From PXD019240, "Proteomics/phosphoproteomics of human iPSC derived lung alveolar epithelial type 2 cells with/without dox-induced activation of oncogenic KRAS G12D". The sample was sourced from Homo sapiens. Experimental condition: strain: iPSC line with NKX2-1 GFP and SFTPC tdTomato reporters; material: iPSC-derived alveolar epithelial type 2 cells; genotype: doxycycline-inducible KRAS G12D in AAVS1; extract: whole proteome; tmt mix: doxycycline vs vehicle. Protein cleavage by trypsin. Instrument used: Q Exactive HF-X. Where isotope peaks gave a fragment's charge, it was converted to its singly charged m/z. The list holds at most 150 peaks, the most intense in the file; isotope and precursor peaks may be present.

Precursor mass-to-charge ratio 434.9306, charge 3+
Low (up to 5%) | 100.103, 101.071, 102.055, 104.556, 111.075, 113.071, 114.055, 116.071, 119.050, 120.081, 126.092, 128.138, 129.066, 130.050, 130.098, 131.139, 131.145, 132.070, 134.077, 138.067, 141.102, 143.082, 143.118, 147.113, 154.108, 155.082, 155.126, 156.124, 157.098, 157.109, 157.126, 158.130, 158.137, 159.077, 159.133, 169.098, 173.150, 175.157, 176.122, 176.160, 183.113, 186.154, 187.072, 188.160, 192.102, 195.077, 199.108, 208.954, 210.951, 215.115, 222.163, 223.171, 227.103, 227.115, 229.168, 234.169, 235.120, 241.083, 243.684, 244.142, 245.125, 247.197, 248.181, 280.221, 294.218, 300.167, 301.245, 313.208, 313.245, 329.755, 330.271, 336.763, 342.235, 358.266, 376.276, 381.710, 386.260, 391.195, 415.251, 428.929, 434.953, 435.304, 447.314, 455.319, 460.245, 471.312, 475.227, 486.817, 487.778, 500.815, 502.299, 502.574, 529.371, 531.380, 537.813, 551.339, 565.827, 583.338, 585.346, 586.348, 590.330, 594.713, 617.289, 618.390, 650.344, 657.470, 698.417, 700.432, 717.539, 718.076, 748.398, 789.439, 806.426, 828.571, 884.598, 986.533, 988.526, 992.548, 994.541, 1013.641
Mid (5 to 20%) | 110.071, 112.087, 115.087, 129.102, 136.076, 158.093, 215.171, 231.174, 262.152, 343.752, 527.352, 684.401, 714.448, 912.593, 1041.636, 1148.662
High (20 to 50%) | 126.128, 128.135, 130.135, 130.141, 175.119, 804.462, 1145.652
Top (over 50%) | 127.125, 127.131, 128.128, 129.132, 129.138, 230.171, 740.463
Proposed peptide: [TMT6plex]-VK[TMT6plex]PEESR [probable, 90%]
Modified residues: a TMT 6/10/11-plex tag on the N-terminus and a TMT 6/10/11-plex tag on K2
Chemical formula: C51[13C]8H101N13[15N]2O17
Calculated monoisotopic mass: 1301.7709 Da
Precursor mass error: -0.7 ppm
Explained intensity: 60%
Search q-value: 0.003
Protein: TRAF2 and NCK-interacting protein kinase (TNIK, Q9UKE5)
Position in protein: 779-785
Taxon: Homo sapiens
Residues whose order the peaks leave open: P3-E4
Ion assignments:
| m/z | ion |
|---|---|
| 102.055 | immonium E |
| 112.087 | immonium R-NH3 |
| 126.128 | reporter |
| 127.125 | reporter |
| 127.131 | reporter |
| 128.128 | reporter |
| 128.135 | reporter |
| 128.138 | reporter |
| 129.132 | reporter |
| 129.138 | reporter |
| 130.135 | reporter |
| 130.141 | reporter |
| 131.139 | reporter |
| 131.145 | reporter |
| 157.109 | y1-H2O |
| 158.093 | y1-NH3 |
| 175.119 | y1 |
| 176.122 | y1 isotope |
| 230.171 | intact tag |
| 231.174 | intact tag isotope |
| 244.142 | y2-H2O |
| 245.125 | y2-NH3 |
| 262.152 | y2 |
| 301.245 | a1 |
| 343.752 | b2^2+ |
| 391.195 | y3 |
| 428.929 | prec-H2O^3+ |
| 487.778 | y6^2+ |
| 617.289 | y5 |
| 884.598 | a4 |
| 912.593 | b4 |
| 1013.641 | a5 |
| 1041.636 | b5 |